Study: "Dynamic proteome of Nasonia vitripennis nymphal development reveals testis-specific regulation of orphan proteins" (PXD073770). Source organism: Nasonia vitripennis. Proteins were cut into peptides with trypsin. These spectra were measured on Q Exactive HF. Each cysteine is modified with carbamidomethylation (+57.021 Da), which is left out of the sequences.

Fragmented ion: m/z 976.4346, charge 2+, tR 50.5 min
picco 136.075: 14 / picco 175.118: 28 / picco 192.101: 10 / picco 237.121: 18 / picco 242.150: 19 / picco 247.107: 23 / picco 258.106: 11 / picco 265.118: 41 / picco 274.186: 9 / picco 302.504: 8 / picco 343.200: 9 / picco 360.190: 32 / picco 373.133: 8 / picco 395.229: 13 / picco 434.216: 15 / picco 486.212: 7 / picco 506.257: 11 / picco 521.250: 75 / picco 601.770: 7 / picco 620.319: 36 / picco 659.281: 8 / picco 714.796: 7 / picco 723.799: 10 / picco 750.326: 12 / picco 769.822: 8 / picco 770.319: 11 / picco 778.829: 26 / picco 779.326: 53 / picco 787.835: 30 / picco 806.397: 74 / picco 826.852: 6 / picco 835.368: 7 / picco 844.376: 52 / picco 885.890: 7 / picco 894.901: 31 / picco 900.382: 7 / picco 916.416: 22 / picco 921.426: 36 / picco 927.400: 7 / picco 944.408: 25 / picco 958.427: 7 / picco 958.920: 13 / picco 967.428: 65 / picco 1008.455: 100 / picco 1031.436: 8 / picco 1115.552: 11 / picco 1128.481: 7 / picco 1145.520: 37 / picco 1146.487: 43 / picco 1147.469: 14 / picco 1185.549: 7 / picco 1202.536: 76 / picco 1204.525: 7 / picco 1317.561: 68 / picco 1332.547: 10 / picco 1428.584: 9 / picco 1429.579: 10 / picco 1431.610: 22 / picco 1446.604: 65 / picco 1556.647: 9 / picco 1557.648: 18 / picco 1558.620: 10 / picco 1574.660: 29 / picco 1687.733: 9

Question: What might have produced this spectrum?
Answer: YTIQEDGHSDWVSCVR
Confidence in the match: 99%
Lower-ranked matches: none found

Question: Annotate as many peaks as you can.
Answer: 175.12 y1, 274.19 y2, 434.22 y3, 521.25 y4, 620.32 y5, 806.40 y6, 921.43 y7, 1008.46 y8, 1145.52 y9, 1202.54 y10, 601.77 y10²⁺, 1317.56 y11, 659.28 y11²⁺, 1446.60 y12, 723.80 y12²⁺, 1574.66 y13, 787.84 y13²⁺, 1687.73 y14, 844.38 y14²⁺, 894.90 y15²⁺, 265.12 b2, 506.26 b4, 750.33 b6, 944.41 b8, 1031.44 b9, 1332.55 b11, 1431.61 b12, 1428.58 y12-H2O, 1429.58 y12-NH3, 714.80 y12-H2O²⁺, 1556.65 y13-H2O, 1557.65 y13-NH3, 778.83 y13-H2O²⁺, 779.33 y13-NH3²⁺, 835.37 y14-H2O²⁺, 885.89 y15-H2O²⁺, 247.11 b2-H2O, 360.19 b3-H2O, 237.12 a2, 916.42 a8, 967.43 p-H2O²⁺, 242.15 IQ internal, 258.11 QE internal, 373.13 QED internal, 136.08 imm Y

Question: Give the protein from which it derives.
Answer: Small ribosomal subunit protein RACK1 (100117752, A0A7M7QRJ8), residues 140 to 155.

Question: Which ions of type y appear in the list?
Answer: y1, y2, y3, y4, y5, y6, y7, y8, y9, y10, y11, y12, y13, y14 and y15.

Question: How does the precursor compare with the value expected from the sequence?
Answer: The calculated m/z comes out at 976.4338, for an error of +0.8 ppm.